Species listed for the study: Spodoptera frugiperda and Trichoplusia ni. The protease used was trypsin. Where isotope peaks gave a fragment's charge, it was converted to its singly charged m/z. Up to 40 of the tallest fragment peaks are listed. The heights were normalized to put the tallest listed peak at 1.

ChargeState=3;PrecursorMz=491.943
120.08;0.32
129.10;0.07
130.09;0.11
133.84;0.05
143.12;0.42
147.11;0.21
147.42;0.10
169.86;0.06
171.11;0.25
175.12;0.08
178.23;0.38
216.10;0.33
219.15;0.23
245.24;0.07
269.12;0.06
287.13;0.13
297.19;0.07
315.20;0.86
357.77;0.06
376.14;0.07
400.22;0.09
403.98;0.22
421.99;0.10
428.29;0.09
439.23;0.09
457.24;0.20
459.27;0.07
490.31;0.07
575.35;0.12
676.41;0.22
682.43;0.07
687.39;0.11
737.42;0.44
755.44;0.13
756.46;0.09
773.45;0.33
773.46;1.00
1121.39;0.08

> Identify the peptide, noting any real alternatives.
#1 AVNTALMPTFLPAK (99%)

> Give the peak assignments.
120.08	immonium F
129.10	y1-H2O
130.09	y1-NH3
143.12	a2
147.11	y1
171.11	b2
216.10	int NT
287.13	int NTA
315.20	y3
400.22	int NTAL
428.29	y4
439.23	b5-H2O
457.24	b5
575.35	y5
676.41	y6
755.44	y7-H2O
773.45	y7

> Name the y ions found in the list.
y1, y3, y4, y5, y6 and y7.